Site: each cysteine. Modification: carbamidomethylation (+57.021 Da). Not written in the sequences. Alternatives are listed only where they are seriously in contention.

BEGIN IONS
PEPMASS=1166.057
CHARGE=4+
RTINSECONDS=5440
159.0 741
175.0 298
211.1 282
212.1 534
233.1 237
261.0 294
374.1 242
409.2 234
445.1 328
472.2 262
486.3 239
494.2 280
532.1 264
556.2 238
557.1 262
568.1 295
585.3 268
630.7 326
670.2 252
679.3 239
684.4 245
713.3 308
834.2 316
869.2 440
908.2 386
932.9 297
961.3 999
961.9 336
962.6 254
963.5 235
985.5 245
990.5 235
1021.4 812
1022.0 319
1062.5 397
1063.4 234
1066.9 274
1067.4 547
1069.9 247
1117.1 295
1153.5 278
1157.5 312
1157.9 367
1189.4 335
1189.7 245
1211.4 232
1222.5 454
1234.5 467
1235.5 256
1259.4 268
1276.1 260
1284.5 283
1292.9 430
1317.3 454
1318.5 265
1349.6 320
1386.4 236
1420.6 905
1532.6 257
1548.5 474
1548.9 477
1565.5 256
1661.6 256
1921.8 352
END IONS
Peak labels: 961.3 y(7)+ | 1021.4 y(16)++ | 159.0 immonium W | 1234.5 b(32)+++ | 1292.9 y(20)++ | 1062.5 y(8)+ | 1189.4 y(29)+++ | 1349.6 y(21)++ | 175.0 y(1)+ | 1153.5 y(18)++ | 532.1 y(8)++ or y(4)-NH3+ | 1532.6 b(14)+ | 1661.6 b(15)-H2O+ | 1565.5 y(25)++ | 679.3 y(5)-NH3+ | 486.3 b(4)+ | 1063.4 y(8)+ isotope | 1211.4 y(19)++
Match: GLWEEVAPTLPDSHFDGILYDTYPLSEETWHTHQFNFIR (prob. 90%)
Modifications: none
Molecular formula: C217H302N52O64
Bonds covered: 11 of 38
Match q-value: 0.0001
Observed mass: 4660.199 Da
Order not shown by the fragments: G1-E4, E5-L10, P11-H14, F15-I18, T22-Y23, P24-H31, H33-I38

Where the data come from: Proteins were subjected to digestion with trypsin. Fragmentation was done with HCD. Expect fragment mass errors of up to 0.5 m/z.